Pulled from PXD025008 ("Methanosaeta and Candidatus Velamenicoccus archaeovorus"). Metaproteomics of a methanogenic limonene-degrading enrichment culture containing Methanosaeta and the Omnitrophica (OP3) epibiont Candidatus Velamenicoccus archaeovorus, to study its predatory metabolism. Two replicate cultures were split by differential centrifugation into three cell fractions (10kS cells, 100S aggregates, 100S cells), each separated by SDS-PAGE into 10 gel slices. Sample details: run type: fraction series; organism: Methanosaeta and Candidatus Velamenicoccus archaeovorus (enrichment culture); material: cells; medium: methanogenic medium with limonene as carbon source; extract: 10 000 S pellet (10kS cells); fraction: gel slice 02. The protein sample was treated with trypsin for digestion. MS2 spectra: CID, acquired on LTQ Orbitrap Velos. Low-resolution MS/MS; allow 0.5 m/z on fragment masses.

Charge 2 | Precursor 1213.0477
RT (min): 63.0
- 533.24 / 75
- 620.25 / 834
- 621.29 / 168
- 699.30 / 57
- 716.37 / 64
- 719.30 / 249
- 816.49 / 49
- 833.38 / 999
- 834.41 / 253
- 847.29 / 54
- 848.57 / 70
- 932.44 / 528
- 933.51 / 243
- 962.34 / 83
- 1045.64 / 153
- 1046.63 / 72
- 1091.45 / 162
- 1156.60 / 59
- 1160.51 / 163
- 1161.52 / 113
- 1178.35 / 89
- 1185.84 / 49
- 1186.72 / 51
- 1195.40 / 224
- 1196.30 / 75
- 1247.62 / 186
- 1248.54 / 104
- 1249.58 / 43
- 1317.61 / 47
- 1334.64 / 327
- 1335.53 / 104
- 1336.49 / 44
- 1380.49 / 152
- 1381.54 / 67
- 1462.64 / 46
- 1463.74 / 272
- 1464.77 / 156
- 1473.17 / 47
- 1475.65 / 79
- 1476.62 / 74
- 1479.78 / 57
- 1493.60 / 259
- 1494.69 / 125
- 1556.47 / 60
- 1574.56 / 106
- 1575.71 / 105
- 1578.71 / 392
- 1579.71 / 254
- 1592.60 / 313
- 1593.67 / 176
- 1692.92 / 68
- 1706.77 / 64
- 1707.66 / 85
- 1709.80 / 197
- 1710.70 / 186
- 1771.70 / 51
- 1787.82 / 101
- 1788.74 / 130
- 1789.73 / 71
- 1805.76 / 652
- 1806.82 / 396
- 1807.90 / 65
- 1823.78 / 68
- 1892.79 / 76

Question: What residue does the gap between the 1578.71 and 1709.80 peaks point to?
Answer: The two peaks differ by 131.09; this matches methionine (M), residue mass 131.04.

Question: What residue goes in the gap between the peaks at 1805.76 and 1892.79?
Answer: For a gap of 87.03, the match is serine (S), with residue mass 87.03.

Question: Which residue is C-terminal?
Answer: Arginine, symbol R.

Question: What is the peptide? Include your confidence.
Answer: INEDMLMDESSDIVNVSTEQR
Estimated probability: 0.99

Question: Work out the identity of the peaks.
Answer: [(533.24, "y4"), (620.25, "y5"), (719.30, "y6"), (833.38, "y7"), (932.44, "y8"), (1045.64, "y9"), (1247.62, "y11"), (1334.64, "y12"), (1463.74, "y13"), (1578.71, "y14"), (1709.80, "y15"), (1156.60, "y20^2"), (716.37, "b6"), (847.29, "b7"), (962.34, "b8"), (1091.45, "b9"), (1178.35, "b10"), (1380.49, "b12"), (1493.60, "b13"), (1592.60, "b14"), (1706.77, "b15"), (1805.76, "b16"), (1892.79, "b17"), (816.49, "y7-17"), (1317.61, "y12-17"), (699.30, "b6-17"), (1475.65, "b13-18"), (1574.56, "b14-18"), (1787.82, "b16-18"), (1788.74, "b16-17"), (1160.51, "y10 or b10-18"), (621.29, "y5 13C"), (834.41, "y7 13C"), (933.51, "y8 13C"), (1046.63, "y9 13C"), (1248.54, "y11 13C"), (1335.53, "y12 13C"), (1381.54, "b12 13C"), (1464.77, "y13 13C"), (1494.69, "b13 13C"), (1575.71, "b14-18 13C"), (1579.71, "y14 13C"), (1593.67, "b14 13C"), (1710.70, "y15 13C"), (1789.73, "b16-17 13C"), (1806.82, "b16 13C")]